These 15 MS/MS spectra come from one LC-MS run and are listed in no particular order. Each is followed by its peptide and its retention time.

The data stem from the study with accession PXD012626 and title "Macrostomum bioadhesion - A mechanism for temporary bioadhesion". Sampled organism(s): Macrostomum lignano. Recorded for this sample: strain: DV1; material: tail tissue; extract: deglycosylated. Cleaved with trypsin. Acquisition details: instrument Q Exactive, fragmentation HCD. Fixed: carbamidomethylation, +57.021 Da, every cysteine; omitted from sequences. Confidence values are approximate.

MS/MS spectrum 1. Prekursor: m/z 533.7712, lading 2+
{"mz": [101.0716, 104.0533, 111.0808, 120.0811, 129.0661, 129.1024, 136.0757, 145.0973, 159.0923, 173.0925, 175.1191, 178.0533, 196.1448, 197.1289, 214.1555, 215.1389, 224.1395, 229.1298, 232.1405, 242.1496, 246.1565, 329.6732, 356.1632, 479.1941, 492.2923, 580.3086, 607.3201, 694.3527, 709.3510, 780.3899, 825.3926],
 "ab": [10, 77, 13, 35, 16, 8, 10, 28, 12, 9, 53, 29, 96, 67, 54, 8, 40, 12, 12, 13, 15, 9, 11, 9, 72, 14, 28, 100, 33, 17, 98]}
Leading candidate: QLMSDFVAR
Probability correct: 99%
What each peak is: 175.1191 is y1 +R, 246.1565 is y2 +A, 492.2923 is y4 +FV, 607.3201 is y5 +D, 694.3527 is y6 +S, 825.3926 is y7 +M, 242.1496 is b2 +QL, 229.1298 is y2-NH3, 224.1395 is b2-H2O, 356.1632 is b3-NH3, 101.0716 is a1, 214.1555 is a2, 104.0533 is immonium M, 120.0811 is immonium F
RT (min): 39.0

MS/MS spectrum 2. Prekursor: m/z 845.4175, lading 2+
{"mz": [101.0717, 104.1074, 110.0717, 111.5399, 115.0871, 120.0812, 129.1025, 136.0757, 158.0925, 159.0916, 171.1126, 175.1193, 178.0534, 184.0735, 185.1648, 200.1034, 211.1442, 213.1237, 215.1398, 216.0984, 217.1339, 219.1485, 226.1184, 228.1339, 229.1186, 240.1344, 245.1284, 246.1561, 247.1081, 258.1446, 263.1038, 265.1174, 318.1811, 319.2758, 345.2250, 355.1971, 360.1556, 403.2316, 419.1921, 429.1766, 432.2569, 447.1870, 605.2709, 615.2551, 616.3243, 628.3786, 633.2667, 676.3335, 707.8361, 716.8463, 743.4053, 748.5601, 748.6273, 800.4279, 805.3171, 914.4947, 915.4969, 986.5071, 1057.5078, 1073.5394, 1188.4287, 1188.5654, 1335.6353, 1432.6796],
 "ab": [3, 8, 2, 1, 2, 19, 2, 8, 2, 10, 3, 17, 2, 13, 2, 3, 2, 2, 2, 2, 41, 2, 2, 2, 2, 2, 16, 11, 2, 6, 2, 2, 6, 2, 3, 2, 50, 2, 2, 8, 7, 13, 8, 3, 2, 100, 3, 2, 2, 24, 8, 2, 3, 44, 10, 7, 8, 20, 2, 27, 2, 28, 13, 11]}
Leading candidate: SGLPFDSWGDPVSVAR
Probability correct: 99%
What each peak is: 175.1193 is y1 +R, 246.1561 is y2 +A, 345.2250 is y3 +V, 432.2569 is y4 +S, 628.3786 is y6 +PV, 743.4053 is y7 +D, 800.4279 is y8 +G, 986.5071 is y9 +W, 1073.5394 is y10 +S, 1188.5654 is y11 +D, 1335.6353 is y12 +F, 1432.6796 is y13 +P, 716.8463 is y13^2+, 258.1446 is b3 +SGL, 355.1971 is b4 +P, 158.0925 is y1-NH3, 707.8361 is y13-H2O^2+, 240.1344 is b3-H2O, 171.1126 is internal-GL, 211.1442 is internal-LP, 217.1339 is internal-PF-CO, 245.1284 is internal-PF, 263.1038 is internal-FD, 360.1556 is internal-PFD, 447.1870 is internal-PFDS, 633.2667 is internal-PFDSW, 120.0812 is immonium F, 159.0916 is immonium W
RT (min): 52.6

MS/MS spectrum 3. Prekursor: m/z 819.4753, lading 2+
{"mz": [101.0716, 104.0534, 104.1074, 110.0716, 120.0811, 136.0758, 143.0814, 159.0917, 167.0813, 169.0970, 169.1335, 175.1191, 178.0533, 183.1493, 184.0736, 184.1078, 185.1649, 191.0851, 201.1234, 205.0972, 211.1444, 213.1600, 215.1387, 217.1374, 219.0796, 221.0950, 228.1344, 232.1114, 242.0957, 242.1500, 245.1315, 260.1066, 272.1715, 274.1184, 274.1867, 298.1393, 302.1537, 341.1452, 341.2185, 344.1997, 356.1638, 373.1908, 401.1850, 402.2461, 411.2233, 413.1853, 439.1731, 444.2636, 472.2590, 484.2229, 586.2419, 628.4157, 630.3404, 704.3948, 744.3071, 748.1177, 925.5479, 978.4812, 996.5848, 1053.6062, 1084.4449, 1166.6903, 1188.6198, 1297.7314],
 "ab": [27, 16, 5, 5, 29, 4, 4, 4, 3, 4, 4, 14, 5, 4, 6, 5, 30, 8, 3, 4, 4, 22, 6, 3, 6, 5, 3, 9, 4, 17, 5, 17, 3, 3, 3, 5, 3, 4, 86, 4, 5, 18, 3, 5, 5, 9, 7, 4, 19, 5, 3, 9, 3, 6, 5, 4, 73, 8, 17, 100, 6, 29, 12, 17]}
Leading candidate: VIQMIGAPAELLGAVR
Probability correct: 99%
What each peak is: 175.1191 is y1 +R, 274.1867 is y2 +V, 402.2461 is y4 +GA, 628.4157 is y6 +LL, 925.5479 is y9 +PAE, 996.5848 is y10 +A, 1053.6062 is y11 +G, 1166.6903 is y12 +I, 1297.7314 is y13 +M, 213.1600 is b2 +VI, 341.2185 is b3 +Q, 472.2590 is b4 +M, 704.3948 is y14-H2O^2+, 185.1649 is a2, 444.2636 is a4, 169.0970 is internal-AP, 217.1374 is internal-MI-CO, 228.1344 is internal-GAV, 232.1114 is internal-QM-CO, 242.1500 is internal-IQ, 245.1315 is internal-MI, 260.1066 is internal-QM, 298.1393 is internal-PAE, 302.1537 is internal-MIG, 373.1908 is internal-IQM, 411.2233 is internal-PAEL, 101.0716 is immonium Q, 104.0534 is immonium M
RT (min): 57.4

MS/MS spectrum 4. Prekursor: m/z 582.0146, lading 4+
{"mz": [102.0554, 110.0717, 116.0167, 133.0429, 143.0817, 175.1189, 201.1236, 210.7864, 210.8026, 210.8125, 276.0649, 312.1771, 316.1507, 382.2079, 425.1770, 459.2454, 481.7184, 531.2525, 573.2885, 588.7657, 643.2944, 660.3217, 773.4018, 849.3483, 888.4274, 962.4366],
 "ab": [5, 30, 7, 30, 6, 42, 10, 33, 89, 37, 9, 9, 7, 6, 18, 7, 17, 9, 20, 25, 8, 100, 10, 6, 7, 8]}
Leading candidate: GTHGEHTEIVDTCDISNFHR
Probability correct: 99%
What each peak is: 175.1189 is y1 +R, 312.1771 is y2 +H, 459.2454 is y3 +F, 573.2885 is y4 +N, 660.3217 is y5 +S, 773.4018 is y6 +I, 888.4274 is y7 +D, 849.3483 is b8, 425.1770 is b8^2+, 962.4366 is b9 +I, 481.7184 is b9^2+, 531.2525 is b10^2+ +V, 588.7657 is b11^2+ +D, 643.2944 is y5-NH3, 201.1236 is internal-IS, 276.0649 is internal-CD, 316.1507 is internal-VDT, 102.0554 is immonium E, 110.0717 is immonium H, 133.0429 is immonium C(cam)
RT (min): 30.9

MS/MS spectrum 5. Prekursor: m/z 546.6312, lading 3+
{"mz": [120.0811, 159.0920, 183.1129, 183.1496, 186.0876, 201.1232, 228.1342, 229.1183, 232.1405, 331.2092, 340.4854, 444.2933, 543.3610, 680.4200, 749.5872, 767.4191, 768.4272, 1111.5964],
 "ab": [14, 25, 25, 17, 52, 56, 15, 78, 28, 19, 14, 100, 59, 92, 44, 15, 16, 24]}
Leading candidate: LDGQLGSTWHVIVGR
Probability correct: 99%
What each peak is: 232.1405 is y2 +GR, 331.2092 is y3 +V, 444.2933 is y4 +I, 543.3610 is y5 +V, 680.4200 is y6 +H, 1111.5964 is y10, 229.1183 is b2 +LD, 201.1232 is a2, 186.0876 is internal-GQ, 159.0920 is immonium W
RT (min): 45.4

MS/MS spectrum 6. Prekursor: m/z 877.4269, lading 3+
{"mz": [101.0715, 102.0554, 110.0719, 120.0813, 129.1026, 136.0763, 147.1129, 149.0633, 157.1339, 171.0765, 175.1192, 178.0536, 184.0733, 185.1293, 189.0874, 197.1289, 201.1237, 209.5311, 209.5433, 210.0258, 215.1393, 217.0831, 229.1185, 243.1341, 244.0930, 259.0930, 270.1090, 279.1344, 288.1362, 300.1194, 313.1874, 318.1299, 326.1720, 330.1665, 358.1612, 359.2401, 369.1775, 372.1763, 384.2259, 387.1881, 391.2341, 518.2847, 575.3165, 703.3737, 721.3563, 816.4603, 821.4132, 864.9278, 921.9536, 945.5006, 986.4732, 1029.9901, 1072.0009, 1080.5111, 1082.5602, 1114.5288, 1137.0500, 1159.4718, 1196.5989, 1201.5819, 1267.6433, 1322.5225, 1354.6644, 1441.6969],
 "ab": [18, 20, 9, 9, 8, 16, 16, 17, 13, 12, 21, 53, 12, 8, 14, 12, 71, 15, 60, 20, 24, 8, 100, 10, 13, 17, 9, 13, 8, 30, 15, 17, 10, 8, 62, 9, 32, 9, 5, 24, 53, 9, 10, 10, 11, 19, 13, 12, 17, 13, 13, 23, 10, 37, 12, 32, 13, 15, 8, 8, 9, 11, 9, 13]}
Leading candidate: VEELTSENSSLSSANHELQSELAR
Probability correct: 99%
What each peak is: 175.1192 is y1 +R, 359.2401 is y3 +LA, 575.3165 is y5 +SE, 703.3737 is y6 +Q, 816.4603 is y7 +L, 945.5006 is y8 +E, 1082.5602 is y9 +H, 1196.5989 is y10 +N, 1267.6433 is y11 +A, 1354.6644 is y12 +S, 1441.6969 is y13 +S, 721.3563 is y13^2+, 821.4132 is y15^2+ +SL, 864.9278 is y16^2+ +S, 921.9536 is y17^2+ +N, 986.4732 is y18^2+ +E, 1029.9901 is y19^2+ +S, 1080.5111 is y20^2+ +T, 1137.0500 is y21^2+ +L, 1201.5819 is y22^2+ +E, 229.1185 is b2 +VE, 358.1612 is b3 +E, 1072.0009 is b20^2+, 201.1237 is a2, 330.1665 is a3, 157.1339 is internal-LA-CO, 171.0765 is internal-TS-H2O, 185.1293 is internal-LA, 189.0874 is internal-TS, 197.1289 is internal-LT-H2O, 215.1393 is internal-LT, 217.0831 is internal-SE, 243.1341 is internal-EL, 244.0930 is internal-EN, 259.0930 is internal-EE, 300.1194 is internal-TSE-H2O, 318.1299 is internal-TSE, 372.1763 is internal-EEL, 101.0715 is immonium Q, 102.0554 is immonium E, 110.0719 is immonium H
RT (min): 42.0

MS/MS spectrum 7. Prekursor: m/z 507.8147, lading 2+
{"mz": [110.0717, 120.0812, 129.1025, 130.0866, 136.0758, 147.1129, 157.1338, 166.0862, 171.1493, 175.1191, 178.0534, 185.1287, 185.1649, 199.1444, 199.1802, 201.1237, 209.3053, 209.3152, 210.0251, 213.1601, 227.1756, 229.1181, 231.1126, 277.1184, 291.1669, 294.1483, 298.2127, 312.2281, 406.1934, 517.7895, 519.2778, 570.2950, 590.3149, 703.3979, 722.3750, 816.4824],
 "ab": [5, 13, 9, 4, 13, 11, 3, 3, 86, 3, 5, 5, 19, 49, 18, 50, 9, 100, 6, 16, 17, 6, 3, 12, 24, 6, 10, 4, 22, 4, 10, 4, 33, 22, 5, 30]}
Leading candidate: VVLLAIDGSK
Probability correct: 99%
What each peak is: 147.1129 is y1 +K, 291.1669 is y3 +GS, 406.1934 is y4 +D, 519.2778 is y5 +I, 590.3149 is y6 +A, 703.3979 is y7 +L, 816.4824 is y8 +L, 199.1444 is b2 +VV, 312.2281 is b3 +L, 129.1025 is y1-H2O, 130.0866 is y1-NH3, 171.1493 is a2, 157.1338 is internal-LA-CO, 185.1287 is internal-LA, 185.1649 is internal-VL-CO, 199.1802 is internal-LL-CO, 201.1237 is internal-ID-CO, 213.1601 is internal-VL, 227.1756 is internal-LL, 229.1181 is internal-ID, 298.2127 is internal-LLA
RT (min): 40.7

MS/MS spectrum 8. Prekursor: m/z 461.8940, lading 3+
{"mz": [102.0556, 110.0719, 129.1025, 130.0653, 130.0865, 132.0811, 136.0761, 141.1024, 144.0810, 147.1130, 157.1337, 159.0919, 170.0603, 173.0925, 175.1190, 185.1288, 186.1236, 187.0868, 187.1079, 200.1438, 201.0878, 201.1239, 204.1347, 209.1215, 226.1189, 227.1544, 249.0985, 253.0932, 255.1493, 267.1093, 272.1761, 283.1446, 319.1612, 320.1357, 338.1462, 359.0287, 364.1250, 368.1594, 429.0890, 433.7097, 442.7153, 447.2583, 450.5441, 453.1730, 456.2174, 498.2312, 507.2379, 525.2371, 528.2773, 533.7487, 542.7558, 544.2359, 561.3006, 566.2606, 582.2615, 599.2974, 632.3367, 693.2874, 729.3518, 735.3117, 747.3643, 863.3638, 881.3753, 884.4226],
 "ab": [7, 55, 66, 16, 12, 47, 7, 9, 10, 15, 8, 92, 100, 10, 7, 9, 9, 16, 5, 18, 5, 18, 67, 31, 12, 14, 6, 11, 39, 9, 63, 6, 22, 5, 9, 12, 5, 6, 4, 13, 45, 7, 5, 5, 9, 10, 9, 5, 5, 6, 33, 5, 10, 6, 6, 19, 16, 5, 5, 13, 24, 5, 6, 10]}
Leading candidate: WIAEHDANKDGK
Probability correct: 99%
What each peak is: 147.1130 is y1 +K, 204.1347 is y2 +G, 319.1612 is y3 +D, 447.2583 is y4 +K, 561.3006 is y5 +N, 632.3367 is y6 +A, 747.3643 is y7 +D, 884.4226 is y8 +H, 442.7153 is y8^2+, 507.2379 is y9^2+ +E, 542.7558 is y10^2+ +A, 599.2974 is y11^2+ +I, 129.1025 is y1-H2O, 130.0865 is y1-NH3, 186.1236 is y2-H2O, 187.1079 is y2-NH3, 729.3518 is y7-H2O, 433.7097 is y8-H2O^2+, 498.2312 is y9-H2O^2+, 533.7487 is y10-H2O^2+, 582.2615 is b10-NH3^2+, 272.1761 is a2, 456.2174 is precursor-NH3^3+, 157.1337 is internal-IA-CO, 173.0925 is internal-AE-CO, 185.1288 is internal-IA, 201.0878 is internal-AE, 249.0985 is internal-EH-H2O, 253.0932 is internal-HD, 267.1093 is internal-EH, 320.1357 is internal-AEH-H2O, 338.1462 is internal-AEH, 453.1730 is internal-AEHD, 102.0556 is immonium E, 110.0719 is immonium H, 159.0919 is immonium W
RT (min): 18.4

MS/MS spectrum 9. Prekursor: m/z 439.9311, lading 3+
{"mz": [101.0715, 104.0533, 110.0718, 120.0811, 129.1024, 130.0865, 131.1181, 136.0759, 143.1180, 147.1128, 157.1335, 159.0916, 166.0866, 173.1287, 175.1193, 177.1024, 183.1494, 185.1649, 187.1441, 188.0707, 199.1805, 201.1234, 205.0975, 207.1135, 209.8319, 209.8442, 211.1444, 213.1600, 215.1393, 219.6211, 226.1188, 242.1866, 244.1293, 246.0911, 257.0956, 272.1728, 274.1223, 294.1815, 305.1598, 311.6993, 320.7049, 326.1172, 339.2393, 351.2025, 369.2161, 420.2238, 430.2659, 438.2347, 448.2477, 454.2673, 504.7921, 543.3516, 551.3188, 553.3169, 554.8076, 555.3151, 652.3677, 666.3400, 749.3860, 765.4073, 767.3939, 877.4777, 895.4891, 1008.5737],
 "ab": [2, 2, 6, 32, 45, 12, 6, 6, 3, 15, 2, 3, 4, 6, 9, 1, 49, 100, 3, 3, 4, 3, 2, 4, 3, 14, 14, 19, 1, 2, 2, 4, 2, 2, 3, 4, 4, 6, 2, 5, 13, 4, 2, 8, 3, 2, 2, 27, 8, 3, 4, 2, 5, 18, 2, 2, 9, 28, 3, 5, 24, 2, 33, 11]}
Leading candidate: LVPLKDTISGFK
Probability correct: 99%
What each peak is: 147.1128 is y1 +K, 294.1815 is y2 +F, 351.2025 is y3 +G, 438.2347 is y4 +S, 219.6211 is y4^2+, 551.3188 is y5 +I, 652.3677 is y6 +T, 767.3939 is y7 +D, 895.4891 is y8 +K, 448.2477 is y8^2+, 1008.5737 is y9 +L, 504.7921 is y9^2+, 553.3169 is y10^2+ +P, 369.2161 is y10^3+, 213.1600 is b2 +LV, 129.1024 is y1-H2O, 130.0865 is y1-NH3, 420.2238 is y4-H2O, 749.3860 is y7-H2O, 877.4777 is y8-H2O, 185.1649 is a2, 173.1287 is internal-IS-CO, 177.1024 is internal-GF-CO, 183.1494 is internal-PL-CO, 187.1441 is internal-TI-CO, 201.1234 is internal-IS, 205.0975 is internal-GF, 211.1444 is internal-PL, 215.1393 is internal-TI, 242.1866 is internal-LK, 244.1293 is internal-KD, 339.2393 is internal-PLK, 454.2673 is internal-PLKD, 555.3151 is internal-PLKDT, 120.0811 is immonium F
RT (min): 39.3

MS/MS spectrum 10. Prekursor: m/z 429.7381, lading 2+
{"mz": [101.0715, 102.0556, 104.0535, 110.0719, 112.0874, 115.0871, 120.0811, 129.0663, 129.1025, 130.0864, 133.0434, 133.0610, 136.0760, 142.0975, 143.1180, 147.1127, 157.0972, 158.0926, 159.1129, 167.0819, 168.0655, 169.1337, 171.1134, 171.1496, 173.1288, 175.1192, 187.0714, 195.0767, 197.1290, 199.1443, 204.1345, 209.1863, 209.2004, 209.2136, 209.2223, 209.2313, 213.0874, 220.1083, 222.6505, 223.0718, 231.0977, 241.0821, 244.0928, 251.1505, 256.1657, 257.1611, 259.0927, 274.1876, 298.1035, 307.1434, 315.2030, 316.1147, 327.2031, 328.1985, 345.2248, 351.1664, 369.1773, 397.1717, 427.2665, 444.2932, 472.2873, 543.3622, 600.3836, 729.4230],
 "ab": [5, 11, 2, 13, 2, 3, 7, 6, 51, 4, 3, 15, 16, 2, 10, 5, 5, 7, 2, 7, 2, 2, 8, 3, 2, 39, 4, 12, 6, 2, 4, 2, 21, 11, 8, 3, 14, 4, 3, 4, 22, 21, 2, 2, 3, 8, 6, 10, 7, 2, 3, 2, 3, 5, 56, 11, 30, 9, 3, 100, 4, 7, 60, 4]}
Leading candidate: EEGVVAVR
Probability correct: 99%
What each peak is: 175.1192 is y1 +R, 274.1876 is y2 +V, 345.2248 is y3 +A, 444.2932 is y4 +V, 222.6505 is y4^2+, 543.3622 is y5 +V, 600.3836 is y6 +G, 729.4230 is y7 +E, 259.0927 is b2 +EE, 316.1147 is b3 +G, 158.0926 is y1-NH3, 257.1611 is y2-NH3, 328.1985 is y3-NH3, 427.2665 is y4-NH3, 241.0821 is b2-H2O, 298.1035 is b3-H2O, 397.1717 is b4-H2O, 102.0556 is a1, 231.0977 is a2, 129.1025 is internal-GV-CO, 143.1180 is internal-VA-CO, 157.0972 is internal-GV, 171.1134 is internal-VA, 171.1496 is internal-VV-CO, 187.0714 is internal-EG, 199.1443 is internal-VV, 256.1657 is internal-GVV, 327.2031 is internal-GVVA, 112.0874 is immonium R-NH3
RT (min): 23.5

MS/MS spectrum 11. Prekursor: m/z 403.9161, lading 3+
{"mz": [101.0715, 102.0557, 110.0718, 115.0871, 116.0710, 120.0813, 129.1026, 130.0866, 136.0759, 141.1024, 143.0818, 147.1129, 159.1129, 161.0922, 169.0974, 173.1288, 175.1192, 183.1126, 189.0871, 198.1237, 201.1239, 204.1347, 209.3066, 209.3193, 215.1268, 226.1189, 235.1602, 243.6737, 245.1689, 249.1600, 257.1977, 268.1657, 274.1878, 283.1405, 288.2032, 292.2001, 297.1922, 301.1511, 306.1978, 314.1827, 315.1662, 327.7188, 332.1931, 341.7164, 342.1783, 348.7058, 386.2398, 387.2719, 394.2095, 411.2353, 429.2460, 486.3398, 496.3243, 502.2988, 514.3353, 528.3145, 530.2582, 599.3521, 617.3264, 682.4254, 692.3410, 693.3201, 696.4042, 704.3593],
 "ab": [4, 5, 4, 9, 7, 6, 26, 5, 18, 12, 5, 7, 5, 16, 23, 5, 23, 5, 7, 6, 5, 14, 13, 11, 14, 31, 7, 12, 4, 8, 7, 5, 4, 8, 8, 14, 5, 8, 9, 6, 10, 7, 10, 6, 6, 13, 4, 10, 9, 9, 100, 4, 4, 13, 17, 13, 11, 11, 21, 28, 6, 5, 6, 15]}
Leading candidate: KKGSLPAVPQGK
Probability correct: 99%
What each peak is: 147.1129 is y1 +K, 204.1347 is y2 +G, 332.1931 is y3 +Q, 429.2460 is y4 +P, 215.1268 is y4^2+, 528.3145 is y5 +V, 599.3521 is y6 +A, 696.4042 is y7 +P, 348.7058 is y7^2+, 257.1977 is b2 +KK, 129.1026 is b2^2+, 514.3353 is b5 +GSL, 306.1978 is b6^2+ +P, 682.4254 is b7 +A, 341.7164 is b7^2+, 130.0866 is y1-NH3, 314.1827 is y3-H2O, 315.1662 is y3-NH3, 411.2353 is y4-H2O, 297.1922 is b3-NH3, 496.3243 is b5-H2O, 249.1600 is b5-NH3^2+, 486.3398 is a5, 141.1024 is internal-PA-CO, 169.0974 is internal-PA, 173.1288 is internal-SL-CO, 183.1126 is internal-SL-H2O, 198.1237 is internal-PQ-CO, 201.1239 is internal-SL, 226.1189 is internal-PQ, 268.1657 is internal-PAV, 283.1405 is internal-PQG, 386.2398 is internal-KGSL, 101.0715 is immonium Q
RT (min): 20.3

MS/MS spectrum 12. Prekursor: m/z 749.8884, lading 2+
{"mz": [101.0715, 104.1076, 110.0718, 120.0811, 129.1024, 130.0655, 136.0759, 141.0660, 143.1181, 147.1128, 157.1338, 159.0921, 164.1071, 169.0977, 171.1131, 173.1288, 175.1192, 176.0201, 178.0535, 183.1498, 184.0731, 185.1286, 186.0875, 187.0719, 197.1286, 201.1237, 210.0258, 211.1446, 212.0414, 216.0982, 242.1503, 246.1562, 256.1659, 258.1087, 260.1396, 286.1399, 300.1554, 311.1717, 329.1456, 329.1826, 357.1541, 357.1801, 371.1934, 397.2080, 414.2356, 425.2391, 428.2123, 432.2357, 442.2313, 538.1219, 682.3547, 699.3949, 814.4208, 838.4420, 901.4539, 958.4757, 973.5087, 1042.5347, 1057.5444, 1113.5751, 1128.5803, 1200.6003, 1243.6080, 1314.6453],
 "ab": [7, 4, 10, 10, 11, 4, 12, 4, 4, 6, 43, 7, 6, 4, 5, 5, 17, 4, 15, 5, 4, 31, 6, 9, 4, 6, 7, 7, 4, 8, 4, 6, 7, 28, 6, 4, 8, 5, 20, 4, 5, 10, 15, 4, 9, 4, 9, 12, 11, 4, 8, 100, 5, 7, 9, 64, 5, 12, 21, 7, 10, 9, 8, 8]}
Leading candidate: AIADAVGSDPAVWAR
Probability correct: 99%
What each peak is: 175.1192 is y1 +R, 246.1562 is y2 +A, 432.2357 is y3 +W, 699.3949 is y6 +PAV, 814.4208 is y7 +D, 901.4539 is y8 +S, 958.4757 is y9 +G, 1057.5444 is y10 +V, 1128.5803 is y11 +A, 1243.6080 is y12 +D, 1314.6453 is y13 +A, 185.1286 is b2 +AI, 256.1659 is b3 +A, 371.1934 is b4 +D, 442.2313 is b5 +A, 157.1338 is a2, 414.2356 is a5, 143.1181 is internal-AV-CO, 169.0977 is internal-PA, 171.1131 is internal-AV, 187.0719 is internal-AD, 258.1087 is internal-ADA, 286.1399 is internal-DAV, 300.1554 is internal-IAD, 357.1801 is internal-ADAV, 159.0921 is immonium W
RT (min): 42.1

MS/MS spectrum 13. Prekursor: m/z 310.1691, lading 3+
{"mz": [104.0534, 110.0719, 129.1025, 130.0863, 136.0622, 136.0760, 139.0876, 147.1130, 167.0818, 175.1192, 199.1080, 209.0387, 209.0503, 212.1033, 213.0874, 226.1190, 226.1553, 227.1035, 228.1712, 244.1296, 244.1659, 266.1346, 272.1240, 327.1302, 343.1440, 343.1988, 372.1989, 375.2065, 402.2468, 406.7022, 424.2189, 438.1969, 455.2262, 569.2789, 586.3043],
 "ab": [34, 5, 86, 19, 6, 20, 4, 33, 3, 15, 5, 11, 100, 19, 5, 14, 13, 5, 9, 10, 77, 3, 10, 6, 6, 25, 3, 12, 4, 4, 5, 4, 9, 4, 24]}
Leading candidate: VKDPNMPK
Probability correct: 98%
What each peak is: 147.1130 is y1 +K, 244.1659 is y2 +P, 375.2065 is y3 +M, 586.3043 is y5 +PN, 228.1712 is b2 +VK, 343.1988 is b3 +D, 129.1025 is y1-H2O, 130.0863 is y1-NH3, 226.1553 is y2-H2O, 569.2789 is y5-NH3, 406.7022 is y7-NH3^2+, 327.1302 is internal-DPN, 343.1440 is internal-PNM, 455.2262 is internal-KDPN, 104.0534 is immonium M
RT (min): 17.4

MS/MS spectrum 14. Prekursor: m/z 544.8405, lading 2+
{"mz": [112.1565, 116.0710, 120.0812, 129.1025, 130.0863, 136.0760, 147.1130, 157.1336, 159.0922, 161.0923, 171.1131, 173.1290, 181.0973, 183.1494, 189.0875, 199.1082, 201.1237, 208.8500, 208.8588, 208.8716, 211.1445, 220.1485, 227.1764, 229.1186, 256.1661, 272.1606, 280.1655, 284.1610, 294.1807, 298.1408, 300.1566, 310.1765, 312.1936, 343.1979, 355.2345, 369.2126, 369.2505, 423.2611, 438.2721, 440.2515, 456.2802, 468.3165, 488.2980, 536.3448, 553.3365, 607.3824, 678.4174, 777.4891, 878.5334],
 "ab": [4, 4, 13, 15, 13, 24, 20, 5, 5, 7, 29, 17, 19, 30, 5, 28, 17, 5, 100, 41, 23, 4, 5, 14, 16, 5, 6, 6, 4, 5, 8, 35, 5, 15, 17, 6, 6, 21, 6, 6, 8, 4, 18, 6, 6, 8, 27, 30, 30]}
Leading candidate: LPTVAAIIYK
Probability correct: 99%
What each peak is: 147.1130 is y1 +K, 310.1765 is y2 +Y, 423.2611 is y3 +I, 536.3448 is y4 +I, 607.3824 is y5 +A, 678.4174 is y6 +A, 777.4891 is y7 +V, 878.5334 is y8 +T, 488.2980 is y9^2+ +P, 211.1445 is b2 +LP, 312.1936 is b3 +T, 553.3365 is b6 +VAA, 129.1025 is y1-H2O, 130.0863 is y1-NH3, 294.1807 is b3-H2O, 183.1494 is a2, 171.1131 is internal-VA, 173.1290 is internal-TV-CO, 181.0973 is internal-PT-H2O, 199.1082 is internal-PT, 201.1237 is internal-TV, 227.1764 is internal-II, 256.1661 is internal-AAI, 272.1606 is internal-TVA, 343.1979 is internal-TVAA, 355.2345 is internal-VAAI, 369.2126 is internal-PTVA, 369.2505 is internal-AAII, 440.2515 is internal-PTVAA, 136.0760 is immonium Y
RT (min): 46.4

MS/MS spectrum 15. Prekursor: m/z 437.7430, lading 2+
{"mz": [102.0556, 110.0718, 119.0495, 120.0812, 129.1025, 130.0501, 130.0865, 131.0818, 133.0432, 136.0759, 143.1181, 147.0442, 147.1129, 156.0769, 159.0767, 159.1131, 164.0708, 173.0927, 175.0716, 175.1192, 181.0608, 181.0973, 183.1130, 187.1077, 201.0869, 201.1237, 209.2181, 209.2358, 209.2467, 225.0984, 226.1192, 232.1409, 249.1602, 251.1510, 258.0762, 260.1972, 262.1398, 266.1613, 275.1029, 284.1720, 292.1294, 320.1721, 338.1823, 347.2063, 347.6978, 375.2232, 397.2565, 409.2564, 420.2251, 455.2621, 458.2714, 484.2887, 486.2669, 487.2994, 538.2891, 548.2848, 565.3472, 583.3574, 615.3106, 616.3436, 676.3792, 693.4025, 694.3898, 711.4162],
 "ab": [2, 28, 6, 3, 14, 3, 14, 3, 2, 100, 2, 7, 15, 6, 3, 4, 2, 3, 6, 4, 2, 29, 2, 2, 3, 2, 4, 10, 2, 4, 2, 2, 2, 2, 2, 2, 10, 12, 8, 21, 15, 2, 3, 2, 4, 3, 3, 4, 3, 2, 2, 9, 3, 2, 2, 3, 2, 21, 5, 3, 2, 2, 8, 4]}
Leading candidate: YQVSIHK
Probability correct: 99%
What each peak is: 147.1129 is y1 +K, 284.1720 is y2 +H, 397.2565 is y3 +I, 484.2887 is y4 +S, 583.3574 is y5 +V, 711.4162 is y6 +Q, 292.1294 is b2 +YQ, 129.1025 is y1-H2O, 130.0865 is y1-NH3, 266.1613 is y2-H2O, 565.3472 is y5-H2O, 693.4025 is y6-H2O, 694.3898 is y6-NH3, 347.2063 is y6-H2O^2+, 347.6978 is y6-NH3^2+, 275.1029 is b2-NH3, 159.1131 is internal-VS-CO, 183.1130 is internal-SI-H2O, 187.1077 is internal-VS, 201.1237 is internal-SI, 251.1510 is internal-IH, 320.1721 is internal-SIH-H2O, 338.1823 is internal-SIH, 110.0718 is immonium H, 136.0759 is immonium Y
RT (min): 22.1